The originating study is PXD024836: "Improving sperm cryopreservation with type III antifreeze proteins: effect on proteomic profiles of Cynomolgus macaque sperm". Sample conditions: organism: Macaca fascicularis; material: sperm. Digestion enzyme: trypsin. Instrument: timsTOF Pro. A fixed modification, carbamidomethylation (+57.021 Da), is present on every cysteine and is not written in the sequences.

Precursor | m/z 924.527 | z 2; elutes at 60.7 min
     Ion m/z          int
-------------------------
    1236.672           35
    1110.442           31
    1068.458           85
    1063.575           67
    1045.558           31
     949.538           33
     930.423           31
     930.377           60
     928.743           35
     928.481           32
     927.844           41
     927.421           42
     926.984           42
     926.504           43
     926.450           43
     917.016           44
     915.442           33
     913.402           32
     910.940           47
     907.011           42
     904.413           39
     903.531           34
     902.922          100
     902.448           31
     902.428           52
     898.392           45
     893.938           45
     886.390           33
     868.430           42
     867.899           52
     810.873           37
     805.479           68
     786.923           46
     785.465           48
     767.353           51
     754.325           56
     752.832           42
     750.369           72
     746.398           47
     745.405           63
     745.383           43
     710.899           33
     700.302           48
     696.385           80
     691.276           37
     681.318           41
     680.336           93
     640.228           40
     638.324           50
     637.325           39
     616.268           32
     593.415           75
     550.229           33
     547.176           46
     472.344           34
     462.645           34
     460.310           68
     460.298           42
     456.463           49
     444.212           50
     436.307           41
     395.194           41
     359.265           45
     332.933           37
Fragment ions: 359.265 is y3 +VLK, 460.310 is y4 +T, 785.465 is y7 +PLD, 593.415 is b5, 805.479 is b7 +PD, 949.538 is b9 +SG, 1063.575 is b10 +N, 745.405 is b14++, 1045.558 is b10-H2O
Potential peptides:
1) PLIIRPDSGNPLDTVLK, probability 60%
Measured neutral mass: 1847.039 Da